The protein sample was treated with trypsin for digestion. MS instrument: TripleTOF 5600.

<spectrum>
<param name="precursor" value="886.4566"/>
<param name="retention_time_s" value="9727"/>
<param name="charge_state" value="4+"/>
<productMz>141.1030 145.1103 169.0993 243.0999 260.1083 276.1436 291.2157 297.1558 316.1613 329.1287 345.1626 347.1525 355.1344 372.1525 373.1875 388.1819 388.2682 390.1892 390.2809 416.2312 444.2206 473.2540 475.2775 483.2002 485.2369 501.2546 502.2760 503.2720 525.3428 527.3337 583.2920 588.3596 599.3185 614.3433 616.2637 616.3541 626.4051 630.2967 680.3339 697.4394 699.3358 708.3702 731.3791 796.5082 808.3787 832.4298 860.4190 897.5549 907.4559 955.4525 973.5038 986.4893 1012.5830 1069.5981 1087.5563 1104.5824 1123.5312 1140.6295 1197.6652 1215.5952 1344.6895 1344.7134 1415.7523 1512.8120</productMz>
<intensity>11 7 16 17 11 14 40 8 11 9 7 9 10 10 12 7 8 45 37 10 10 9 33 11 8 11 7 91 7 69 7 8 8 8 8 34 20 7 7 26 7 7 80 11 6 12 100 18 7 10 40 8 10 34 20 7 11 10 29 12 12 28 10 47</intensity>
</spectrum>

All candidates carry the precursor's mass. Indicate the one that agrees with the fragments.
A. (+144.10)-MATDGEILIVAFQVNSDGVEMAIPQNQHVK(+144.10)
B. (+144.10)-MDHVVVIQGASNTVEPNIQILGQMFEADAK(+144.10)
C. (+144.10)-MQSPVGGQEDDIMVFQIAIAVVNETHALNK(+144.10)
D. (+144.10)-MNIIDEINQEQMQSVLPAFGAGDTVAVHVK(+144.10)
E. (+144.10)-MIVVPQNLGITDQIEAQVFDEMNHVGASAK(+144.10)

D fits best.

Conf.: firm, 99%
Assignments: 276.1436: b1 | 291.2157: y1 | 316.1613: internal PAF | 390.1892: b2 | 390.2809: y2 | 444.2206: internal PAFGA | 475.2775: a3 | 503.2720: b3 | 527.3337: y3 | 588.3596: a4 | 599.3185: b4-17 | 616.3541: b4 | 626.4051: y4 | 697.4394: y5 | 731.3791: b5 | 796.5082: y6 | 832.4298: a6 | 860.4190: b6 | 897.5549: y7 | 973.5038: b7 | 1012.5830: y8 | 1069.5981: y9 | 1087.5563: b8 | 1140.6295: y10 | 1197.6652: y11 | 1215.5952: b9 | 1344.7134: y12 | 1415.7523: y13 | 1512.8120: y14